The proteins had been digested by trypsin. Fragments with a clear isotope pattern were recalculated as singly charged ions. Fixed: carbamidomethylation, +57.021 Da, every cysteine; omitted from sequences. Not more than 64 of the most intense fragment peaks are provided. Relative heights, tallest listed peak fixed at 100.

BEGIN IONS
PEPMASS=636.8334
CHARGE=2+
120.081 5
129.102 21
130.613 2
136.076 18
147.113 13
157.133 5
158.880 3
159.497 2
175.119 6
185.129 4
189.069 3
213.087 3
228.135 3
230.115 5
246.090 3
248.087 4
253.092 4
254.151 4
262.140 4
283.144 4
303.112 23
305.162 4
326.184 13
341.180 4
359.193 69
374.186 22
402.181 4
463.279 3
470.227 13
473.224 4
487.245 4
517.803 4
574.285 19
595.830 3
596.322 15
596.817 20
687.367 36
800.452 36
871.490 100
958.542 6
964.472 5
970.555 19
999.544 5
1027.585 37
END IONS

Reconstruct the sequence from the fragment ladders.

A precursor at m/z 636.8334 with charge 2+ means a neutral mass of 1271.652 Da.

From a start of water plus a proton (19.018), the y ions read from the C-terminal end:
y1 147.113: +128.095 = K
y2 262.140: +115.027 = D
y3 359.193: +97.053 = P
y5 574.285: +215.092 = a gap that could be N + T, or Q + S
y6 687.367: +113.082 = L/I
y7 800.452: +113.085 = L/I
y8 871.490: +71.038 = A
y9 970.555: +99.065 = V
y10 1027.585: +57.030 = G
Gap from the last y ion to MH+: 245.07 = a gap that could be M + N

b fragments, read from the N-terminus, starting with one proton (1.007):
b(n) 246.090: +245.083 = a gap that could be M + N
b(n) 303.112: +57.022 = G
b(n) 402.181: +99.069 = V
b(n) 473.224: +71.043 = A

Partial sequence: (245.083 Da)GVALL(215.092 Da)PDK. Leu and Ile weigh the same, so both are written L.

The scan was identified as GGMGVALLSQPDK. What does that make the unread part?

GGM weighs 245.083, for the gap of 245.083.
SQ weighs 215.091, for the gap of 215.092.
Calculated mass 1271.654 Da; observed 1271.652 Da.

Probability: 0.99
Peaks accounted for:
- 871.490: y8
- 359.193: y3
- 1027.585: y10
- 800.452: y7
- 687.367: y6
- 303.112: b4
- 374.186: a5
- 129.102: y1-H2O
- 970.555: y9
- 574.285: y5
- 147.113: y1
- 470.227: y4-NH3
- 157.133: internal-AL-CO
- 341.180: y3-H2O
- 185.129: internal-AL
- 402.181: b5
- 262.140: y2
- 473.224: b6
- 213.087: internal-PD
- 228.135: internal-GVA
- 246.090: b3
- 189.069: internal-GM